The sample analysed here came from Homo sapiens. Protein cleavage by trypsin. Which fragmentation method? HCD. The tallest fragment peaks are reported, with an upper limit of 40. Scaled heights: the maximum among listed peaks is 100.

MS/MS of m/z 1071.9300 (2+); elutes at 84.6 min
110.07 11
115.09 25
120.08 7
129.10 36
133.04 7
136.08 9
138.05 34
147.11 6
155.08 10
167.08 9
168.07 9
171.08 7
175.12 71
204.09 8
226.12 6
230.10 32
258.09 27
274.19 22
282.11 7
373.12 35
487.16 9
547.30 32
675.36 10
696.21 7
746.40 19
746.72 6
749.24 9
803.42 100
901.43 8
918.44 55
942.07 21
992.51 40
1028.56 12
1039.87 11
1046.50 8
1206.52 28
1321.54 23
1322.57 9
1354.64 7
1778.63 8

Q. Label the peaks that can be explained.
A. 175.12 y1 +R, 274.19 y2 +V, 547.30 y4 +C(+57.02)I, 675.36 y5 +Q, 746.40 y6 +A, 803.42 y7 +G, 918.44 y8 +N(+0.98), 1046.50 y9 +Q, 1206.52 y10 +C(+57.02), 1321.54 y11 +D, 901.43 y8-NH3, 171.08 b2-H2O, 230.10 internal-PC(+57.02)-CO, 258.09 internal-PC(+57.02), 373.12 internal-PC(+57.02)D, 487.16 internal-PC(+57.02)DN, 120.08 immonium F, 133.04 immonium C(cam)

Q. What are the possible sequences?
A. TSPC(+57.02)DNFDC(+57.02)QN(+0.98)GAQC(+57.02)IVR (confidence 90%)